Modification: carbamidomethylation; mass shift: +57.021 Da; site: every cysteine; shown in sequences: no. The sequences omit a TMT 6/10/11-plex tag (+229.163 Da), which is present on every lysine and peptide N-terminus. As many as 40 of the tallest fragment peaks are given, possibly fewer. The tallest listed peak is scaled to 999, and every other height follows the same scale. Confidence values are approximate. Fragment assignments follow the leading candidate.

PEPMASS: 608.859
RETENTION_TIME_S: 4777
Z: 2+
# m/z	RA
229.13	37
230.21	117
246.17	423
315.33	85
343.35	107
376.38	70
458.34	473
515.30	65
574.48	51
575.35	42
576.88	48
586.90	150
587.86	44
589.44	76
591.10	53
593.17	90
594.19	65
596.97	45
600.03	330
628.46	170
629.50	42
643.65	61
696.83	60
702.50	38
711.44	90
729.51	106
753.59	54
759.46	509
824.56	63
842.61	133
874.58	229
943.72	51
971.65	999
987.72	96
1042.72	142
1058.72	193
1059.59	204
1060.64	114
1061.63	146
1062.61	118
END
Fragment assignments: 971.65 is b7 | 759.46 is y7 | 458.34 is b2 | 246.17 is y2 | 600.03 is p-H2O 2+ | 874.58 is y8 | 628.46 is b4 | 1042.72 is b8 | 842.61 is b6 | 343.35 is b1 | 729.51 is b5 | 711.44 is b5-H2O | 315.33 is a1 | 589.44 is y5 | 515.30 is b3 | 824.56 is b6-H2O | 943.72 is a7 | 629.50 is b4 isotope | 702.50 is y6 | 229.13 is y2-NH3
Sequences that fit:
- IDGITIQ(deam)AR | 99%
PTMs: deamidation on Q7; Chemical formula: C50[13C]4H94N13[15N]O17; Bonds covered: 8 of 8; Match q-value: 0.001; Protein: Spectrin alpha chain, non-erythrocytic 1 (SPTAN1, Q13813); Location: 734-742; Organism: Homo sapiens; Residues whose order the peaks leave open: none

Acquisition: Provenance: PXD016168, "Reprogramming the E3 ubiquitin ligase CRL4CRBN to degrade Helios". Sampled organism(s): Homo sapiens. Recorded for this sample: run type: fraction series; strain: Jurkat; material: cells; health: T-cell acute lymphoblastic leukemia cell line; time: 4 hours; tmt channels: vehicle (DMSO) x3, ALV1 1 µM, ALV2 1 µM; fraction: 17. Digestion was done with trypsin. Instrument: Orbitrap Fusion Lumos, CID. Expect fragment mass errors of up to 0.5 m/z.